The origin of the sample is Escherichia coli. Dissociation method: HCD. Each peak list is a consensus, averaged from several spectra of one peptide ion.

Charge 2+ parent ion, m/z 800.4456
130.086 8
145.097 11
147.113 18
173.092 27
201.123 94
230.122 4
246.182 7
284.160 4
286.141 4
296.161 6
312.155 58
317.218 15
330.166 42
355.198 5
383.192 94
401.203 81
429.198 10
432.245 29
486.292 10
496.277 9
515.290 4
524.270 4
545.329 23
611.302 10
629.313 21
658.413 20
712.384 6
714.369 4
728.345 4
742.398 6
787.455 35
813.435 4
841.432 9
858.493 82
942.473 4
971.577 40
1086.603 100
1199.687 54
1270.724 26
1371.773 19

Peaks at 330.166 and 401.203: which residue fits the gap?
They sit 71.037 apart, and that matches alanine (A) (residue mass 71.037).

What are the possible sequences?
DITALDIAEIIDAVK, confident, 99%

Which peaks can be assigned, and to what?
130.086,y1-NH3
145.097,TA-CO internal
147.113,y1
173.092,TA internal
201.123,a2
246.182,y2
286.141,DAV internal
312.155,b3-H2O
317.218,y3
330.166,b3
383.192,b4-H2O
401.203,b4
429.198,DIAE internal
432.245,y4
486.292,y9++
496.277,b5-H2O
545.329,y5
611.302,b6-H2O
629.313,b6
658.413,y6
742.398,b7
787.455,y7
813.435,b8
858.493,y8
942.473,b9
971.577,y9
1086.603,y10
1199.687,y11
1270.724,y12
1371.773,y13

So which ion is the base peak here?
m/z 1086.603 = y10; the last 10 residues (DIAEIIDAVK), charge 1+.